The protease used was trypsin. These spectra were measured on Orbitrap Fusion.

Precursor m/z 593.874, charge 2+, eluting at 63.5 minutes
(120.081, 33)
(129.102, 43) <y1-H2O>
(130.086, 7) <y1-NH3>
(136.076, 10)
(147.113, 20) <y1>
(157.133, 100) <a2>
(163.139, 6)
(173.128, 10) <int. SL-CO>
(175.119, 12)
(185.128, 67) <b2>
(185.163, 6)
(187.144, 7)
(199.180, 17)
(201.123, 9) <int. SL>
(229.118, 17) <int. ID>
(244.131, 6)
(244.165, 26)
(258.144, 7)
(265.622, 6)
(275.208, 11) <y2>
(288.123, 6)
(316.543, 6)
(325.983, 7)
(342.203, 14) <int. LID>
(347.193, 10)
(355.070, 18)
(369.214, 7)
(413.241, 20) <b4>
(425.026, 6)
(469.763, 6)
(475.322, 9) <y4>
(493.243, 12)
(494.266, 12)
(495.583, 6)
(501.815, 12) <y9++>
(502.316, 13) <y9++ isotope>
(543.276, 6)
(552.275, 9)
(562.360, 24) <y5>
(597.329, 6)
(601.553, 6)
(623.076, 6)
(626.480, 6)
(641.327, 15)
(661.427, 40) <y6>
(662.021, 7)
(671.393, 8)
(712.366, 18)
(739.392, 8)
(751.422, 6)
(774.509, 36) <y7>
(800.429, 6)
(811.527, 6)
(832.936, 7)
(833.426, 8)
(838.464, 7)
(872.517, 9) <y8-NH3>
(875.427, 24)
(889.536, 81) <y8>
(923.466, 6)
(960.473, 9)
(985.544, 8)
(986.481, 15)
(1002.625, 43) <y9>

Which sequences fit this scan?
{"ALIDIVSSLKK": 0.99}
Probable second peptide in the scan: ALQYAFFAEK (2+), giving 347.193 is y3; 641.327 is y5; 712.366 is y6; 875.427 is y7